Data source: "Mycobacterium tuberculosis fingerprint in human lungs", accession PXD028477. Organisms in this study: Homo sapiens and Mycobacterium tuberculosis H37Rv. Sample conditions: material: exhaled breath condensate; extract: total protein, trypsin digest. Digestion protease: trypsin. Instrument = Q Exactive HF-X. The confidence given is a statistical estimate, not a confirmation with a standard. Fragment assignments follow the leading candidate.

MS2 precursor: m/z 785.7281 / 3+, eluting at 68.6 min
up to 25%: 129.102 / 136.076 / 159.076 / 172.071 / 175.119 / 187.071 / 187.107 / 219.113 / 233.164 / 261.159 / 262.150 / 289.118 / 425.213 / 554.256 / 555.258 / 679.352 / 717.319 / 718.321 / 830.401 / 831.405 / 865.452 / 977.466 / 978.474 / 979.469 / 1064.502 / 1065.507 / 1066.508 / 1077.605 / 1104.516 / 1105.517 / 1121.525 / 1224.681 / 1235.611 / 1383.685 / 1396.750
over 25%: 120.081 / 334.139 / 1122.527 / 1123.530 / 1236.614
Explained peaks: 175.119 -> y1+ | 679.352 -> y6+ | 865.452 -> y7+ | 1077.605 -> y9+ | 1224.681 -> y10+ | 1396.750 -> y12+ | 172.071 -> b2+ | 830.401 -> b15-NH3++ | 120.081 -> F immonium
Match: GNSEGNTWLTAFVLK(cm)SFAQAR (40%)